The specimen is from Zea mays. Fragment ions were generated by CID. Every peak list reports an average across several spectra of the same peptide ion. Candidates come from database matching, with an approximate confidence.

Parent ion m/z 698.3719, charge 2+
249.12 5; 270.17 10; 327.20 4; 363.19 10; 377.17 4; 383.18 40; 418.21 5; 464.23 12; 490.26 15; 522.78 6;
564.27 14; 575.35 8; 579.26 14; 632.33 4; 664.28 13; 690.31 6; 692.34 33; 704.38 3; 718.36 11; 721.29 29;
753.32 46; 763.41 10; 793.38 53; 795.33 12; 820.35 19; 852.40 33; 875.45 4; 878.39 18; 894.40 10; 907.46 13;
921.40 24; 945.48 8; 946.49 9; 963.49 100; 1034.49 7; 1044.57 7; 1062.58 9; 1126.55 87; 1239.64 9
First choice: GVIYGLTLDTSEK (99%)
PTMs: none
Elemental formula: C62H102N14O22
Explained intensity: 50%
Cleavages seen: 9 of 12
Order taken from the database: G1-V2, S11-K13
What each peak is: 963.49 is y9 | 1126.55 is y10 | 793.38 is y7 | 692.34 is y6 | 490.26 is b5 | 579.26 is y5 | 464.23 is y4 | 270.17 is b3 | 363.19 is y3 | 946.49 is y9-H2O M+1 | 1239.64 is y11 | 945.48 is y9-H2O | 704.38 is b7